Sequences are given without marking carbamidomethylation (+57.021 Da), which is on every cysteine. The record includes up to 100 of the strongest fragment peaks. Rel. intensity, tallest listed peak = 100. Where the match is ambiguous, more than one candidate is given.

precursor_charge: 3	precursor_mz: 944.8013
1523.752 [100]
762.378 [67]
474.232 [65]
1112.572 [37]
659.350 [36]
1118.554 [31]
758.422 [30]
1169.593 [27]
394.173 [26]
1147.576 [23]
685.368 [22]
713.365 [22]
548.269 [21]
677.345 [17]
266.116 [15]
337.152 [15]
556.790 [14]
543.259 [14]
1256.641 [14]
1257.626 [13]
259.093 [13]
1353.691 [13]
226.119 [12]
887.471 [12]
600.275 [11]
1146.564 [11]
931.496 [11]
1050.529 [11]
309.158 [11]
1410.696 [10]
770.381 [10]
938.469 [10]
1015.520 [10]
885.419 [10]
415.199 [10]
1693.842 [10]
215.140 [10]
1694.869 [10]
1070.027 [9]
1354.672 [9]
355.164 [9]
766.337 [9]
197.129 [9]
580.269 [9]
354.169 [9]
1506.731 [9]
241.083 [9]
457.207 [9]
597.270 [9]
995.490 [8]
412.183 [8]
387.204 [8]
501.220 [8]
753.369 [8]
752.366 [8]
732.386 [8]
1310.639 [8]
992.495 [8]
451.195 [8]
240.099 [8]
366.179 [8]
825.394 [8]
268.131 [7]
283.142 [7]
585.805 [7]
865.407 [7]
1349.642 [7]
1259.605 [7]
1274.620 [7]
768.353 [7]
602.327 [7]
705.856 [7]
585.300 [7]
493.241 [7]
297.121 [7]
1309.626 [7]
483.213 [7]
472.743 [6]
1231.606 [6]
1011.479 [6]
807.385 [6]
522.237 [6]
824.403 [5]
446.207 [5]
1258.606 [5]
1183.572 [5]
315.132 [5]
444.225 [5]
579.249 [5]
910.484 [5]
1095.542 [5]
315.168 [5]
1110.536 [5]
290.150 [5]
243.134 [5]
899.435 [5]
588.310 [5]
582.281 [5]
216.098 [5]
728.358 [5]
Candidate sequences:
  GEQGPAGPP[Oxidation]GFQGLP[Oxidation]GPSGPAGEVGKP[Oxidation]GER - 70%
Explained peaks: [(226.12, "internal GPA"), (268.13, "internal GPP[Oxidation]"), (283.14, "internal QGP"), (297.12, "b3-H2O"), (315.13, "b3"), (355.16, "internal P[Oxidation]GPS"), (412.18, "internal EQGP"), (415.20, "internal PP[Oxidation]GF"), (446.21, "internal P[Oxidation]GFQ"), (451.20, "b5-H2O"), (457.21, "y4-NH3"), (472.74, "y9(2+)"), (474.23, "y4"), (493.24, "internal PAGPP[Oxidation]G"), (522.24, "b6-H2O"), (543.26, "internal PP[Oxidation]GFQ"), (548.27, "y11-NH3(2+)"), (556.79, "y11(2+)"), (579.25, "b7-H2O"), (585.30, "y12(2+)"), (585.81, "y12(2+) isotope"), (597.27, "b7"), (602.33, "y5"), (659.35, "y6"), (677.35, "y14(2+)"), (705.86, "y15(2+)"), (753.37, "y16-H2O(2+)"), (758.42, "y7"), (762.38, "y16(2+)"), (887.47, "y8"), (1015.52, "y10"), (1070.03, "y22(2+)"), (1095.54, "y11-NH3"), (1112.57, "y11"), (1118.55, "y23(2+)"), (1169.59, "y12"), (1256.64, "y13"), (1259.61, "y27(2+)"), (1309.63, "b14"), (1310.64, "b14 isotope"), (1353.69, "y14"), (1410.70, "y15"), (1506.73, "y16-NH3"), (1523.75, "y16"), (1693.84, "y18")]

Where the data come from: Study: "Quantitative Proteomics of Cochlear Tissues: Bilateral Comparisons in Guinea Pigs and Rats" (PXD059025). Species in the dataset: Rattus norvegicus and Cavia porcellus. The proteins underwent trypsin digestion. How were the spectra acquired? On Q Exactive, using HCD.